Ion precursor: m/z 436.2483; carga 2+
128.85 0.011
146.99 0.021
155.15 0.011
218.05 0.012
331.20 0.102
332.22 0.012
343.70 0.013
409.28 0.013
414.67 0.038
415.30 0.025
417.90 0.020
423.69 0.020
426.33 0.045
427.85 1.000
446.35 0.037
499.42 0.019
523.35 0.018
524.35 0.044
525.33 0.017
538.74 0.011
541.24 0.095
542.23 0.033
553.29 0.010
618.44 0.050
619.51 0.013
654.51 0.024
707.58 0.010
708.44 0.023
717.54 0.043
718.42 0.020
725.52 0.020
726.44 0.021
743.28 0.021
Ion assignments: 146.99 [y1]; 331.20 [y3]; 446.35 [y4]; 618.44 [y6]; 717.54 [y7]; 426.33 [b4]; 541.24 [b5]; 654.51 [b6]; 725.52 [b7]; 524.35 [b5-17]; 708.44 [b7-17]; 525.33 [b5-17 iso1]; 542.23 [b5 iso1]; 619.51 [y6 iso1]; 718.42 [y7 iso1]
ID: (+26)-KVGDDIAK, probability 90%
Calculated monoisotopic mass: 870.4811 Da | Explained intensity: 31% | Bonds covered: 6 of 7 | Source protein: Large ribosomal subunit protein uL11 (RPL12, P30050) | Species: Homo sapiens

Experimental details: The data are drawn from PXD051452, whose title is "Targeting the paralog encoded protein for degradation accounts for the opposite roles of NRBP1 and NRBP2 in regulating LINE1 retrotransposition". The specimen is from Homo sapiens. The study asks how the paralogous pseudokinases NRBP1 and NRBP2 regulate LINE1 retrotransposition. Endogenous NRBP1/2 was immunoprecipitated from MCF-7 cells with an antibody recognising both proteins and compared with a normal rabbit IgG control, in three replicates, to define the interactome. The sample: strain: MCF-7; material: cells; extract: immunoprecipitate, in-gel trypsin digest. Digestion of the proteins employed trypsin. MS2 resolution: low (0.5 m/z tolerance).